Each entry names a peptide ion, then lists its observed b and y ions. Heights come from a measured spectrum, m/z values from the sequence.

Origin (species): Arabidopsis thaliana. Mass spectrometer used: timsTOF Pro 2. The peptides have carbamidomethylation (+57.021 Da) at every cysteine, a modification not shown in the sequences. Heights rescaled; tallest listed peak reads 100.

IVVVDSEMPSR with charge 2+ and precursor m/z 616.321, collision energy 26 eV
```text
312.228,73 <b3>
359.204,40 <y3>
411.297,83 <b4>
490.244,39 <y4>
619.287,10 <y5>
706.319,64 <y6>
821.346,62 <y7>
920.414,96 <y8>
1019.483,100 <y9>
1118.551,66 <y10>
```

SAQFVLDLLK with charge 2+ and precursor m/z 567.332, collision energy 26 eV
```text
434.203,56 <b4>
488.308,44 <y4>
601.392,30 <y5>
700.460,100 <y6>
847.529,59 <y7>
975.587,97 <y8>
987.551,77 <b9>
```

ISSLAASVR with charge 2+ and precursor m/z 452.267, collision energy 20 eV
```text
361.219,71 <y3>
432.257,80 <y4>
503.294,100 <y5>
616.378,78 <y6>
703.410,41 <y7>
790.442,93 <y8>
```

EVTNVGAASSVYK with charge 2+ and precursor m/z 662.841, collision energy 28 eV
```text
310.176,9 <y2>
444.209,31 <b4>
543.277,49 <b5>
583.309,25 <y5>
654.346,43 <y6>
725.383,48 <y7>
782.404,100 <y8>
881.473,54 <y9>
995.516,28 <y10>
1096.563,39 <y11>
```

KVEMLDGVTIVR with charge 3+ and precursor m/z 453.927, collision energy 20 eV
```text
274.187,32 <y2>
357.213,58 <b3>
387.271,47 <y3>
436.731,57 <b8++>
488.254,13 <b4>
488.319,82 <y4>
587.388,5 <y5>
601.338,28 <b5>
644.409,26 <y6>
716.365,30 <b6>
759.436,40 <y7>
773.386,92 <b7>
872.455,100 <b8>
```

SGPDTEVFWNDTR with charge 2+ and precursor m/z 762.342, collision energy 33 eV
```text
276.167,31 <y2>
458.188,68 <b5>
505.237,60 <y4>
587.231,69 <b6>
686.299,40 <b7>
691.316,100 <y5>
833.368,21 <b8>
838.384,55 <y6>
937.453,75 <y7>
1019.447,33 <b9>
1066.495,40 <y8>
1167.543,6 <y9>
1282.570,30 <y10>
```

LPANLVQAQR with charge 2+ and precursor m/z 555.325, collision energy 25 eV
```text
374.215,100 <y3>
396.224,91 <b4>
502.273,69 <y4>
509.308,93 <b5>
601.342,72 <y5>
714.426,56 <y6>
828.469,39 <y7>
899.506,49 <y8>
996.559,30 <y9>
```

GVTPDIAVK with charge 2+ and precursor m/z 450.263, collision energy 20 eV
```text
258.145,9 <b3>
317.218,9 <y3>
430.302,11 <y4>
545.329,16 <y5>
642.382,100 <y6>
743.430,72 <y7>
753.414,10 <b8>
```

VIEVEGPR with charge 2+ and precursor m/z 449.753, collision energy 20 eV
```text
213.160,38 <b2>
329.193,31 <y3>
342.202,25 <b3>
441.271,16 <b4>
458.236,22 <y4>
557.304,73 <y5>
686.347,100 <y6>
799.431,55 <y7>
```